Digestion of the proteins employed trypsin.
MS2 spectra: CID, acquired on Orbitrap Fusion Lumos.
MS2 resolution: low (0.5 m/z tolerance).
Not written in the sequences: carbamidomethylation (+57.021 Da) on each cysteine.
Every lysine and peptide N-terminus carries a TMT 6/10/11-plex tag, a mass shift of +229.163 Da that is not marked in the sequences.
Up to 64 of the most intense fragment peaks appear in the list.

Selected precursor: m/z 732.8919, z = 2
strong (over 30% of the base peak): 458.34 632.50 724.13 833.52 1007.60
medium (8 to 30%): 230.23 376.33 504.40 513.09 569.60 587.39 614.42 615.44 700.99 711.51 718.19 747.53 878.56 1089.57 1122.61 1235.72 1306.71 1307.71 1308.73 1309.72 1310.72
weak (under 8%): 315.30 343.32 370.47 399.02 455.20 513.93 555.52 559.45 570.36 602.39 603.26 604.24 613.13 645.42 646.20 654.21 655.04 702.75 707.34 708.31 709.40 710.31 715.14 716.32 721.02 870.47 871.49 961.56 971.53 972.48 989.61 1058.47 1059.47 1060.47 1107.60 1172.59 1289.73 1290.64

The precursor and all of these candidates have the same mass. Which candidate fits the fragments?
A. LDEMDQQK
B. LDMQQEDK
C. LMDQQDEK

(A)
A count of matched b and y ions gives 14 for A, 7 for B and 4 for C.

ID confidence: 0.99
Peak assignments:
y1 +K: 376.33
y2 +Q: 504.40
y3 +Q: 632.50
y4 +D: 747.53
y5 +M: 878.56
y6 +E: 1007.60
y7 +D: 1122.61
b1 +L: 343.32
b2 +D: 458.34
b3 +E: 587.39
b5 +MD: 833.52
b6 +Q: 961.56
b7 +Q: 1089.57
y3-H2O: 614.42
y3-NH3: 615.44
y6-H2O: 989.61
a1: 315.30
a3: 559.45
parent-H2O++: 724.13